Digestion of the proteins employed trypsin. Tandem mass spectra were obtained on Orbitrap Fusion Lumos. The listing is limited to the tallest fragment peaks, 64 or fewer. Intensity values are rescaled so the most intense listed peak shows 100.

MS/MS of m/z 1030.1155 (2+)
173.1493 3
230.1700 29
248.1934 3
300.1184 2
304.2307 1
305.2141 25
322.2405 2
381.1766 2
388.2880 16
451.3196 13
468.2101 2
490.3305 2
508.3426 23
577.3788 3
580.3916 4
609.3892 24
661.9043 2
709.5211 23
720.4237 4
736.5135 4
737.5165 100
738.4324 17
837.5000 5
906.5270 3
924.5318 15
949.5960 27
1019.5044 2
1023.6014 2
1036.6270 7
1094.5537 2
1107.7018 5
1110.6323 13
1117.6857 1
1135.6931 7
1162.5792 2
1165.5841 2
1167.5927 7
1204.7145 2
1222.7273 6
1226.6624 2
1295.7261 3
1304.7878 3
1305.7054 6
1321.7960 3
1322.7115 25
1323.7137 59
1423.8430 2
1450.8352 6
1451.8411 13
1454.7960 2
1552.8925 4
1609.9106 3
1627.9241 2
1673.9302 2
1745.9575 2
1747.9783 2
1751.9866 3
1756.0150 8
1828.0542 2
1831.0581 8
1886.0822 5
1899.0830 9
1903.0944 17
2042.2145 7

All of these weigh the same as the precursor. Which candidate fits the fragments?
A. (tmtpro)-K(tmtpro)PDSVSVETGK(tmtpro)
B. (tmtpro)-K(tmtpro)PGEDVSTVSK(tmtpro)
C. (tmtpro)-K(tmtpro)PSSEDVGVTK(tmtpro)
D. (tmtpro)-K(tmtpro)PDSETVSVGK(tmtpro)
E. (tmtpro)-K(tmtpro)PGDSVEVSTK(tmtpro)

Choice A ((tmtpro)-K(tmtpro)PDSVSVETGK(tmtpro)). Compare the matched b and y ions: 16 for A, 3 for B, 3 for C, 8 for D and 3 for E.

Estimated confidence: 0.99
Assigned peaks: {"451.3196": "y1", "508.3426": "y2", "609.3892": "y3", "738.4324": "y4", "837.5000": "y5", "924.5318": "y6", "1023.6014": "y7", "1110.6323": "y8", "1322.7115": "y10", "737.5165": "b1", "949.5960": "b3", "1036.6270": "b4", "1135.6931": "b5", "1222.7273": "b6", "1321.7960": "b7", "1450.8352": "b8", "490.3305": "y2-18", "720.4237": "y4-18", "906.5270": "y6-18", "1117.6857": "b5-18", "1204.7145": "b6-18", "709.5211": "a1", "1107.7018": "a5", "300.1184": "int PDS", "305.2141": "tag ion"}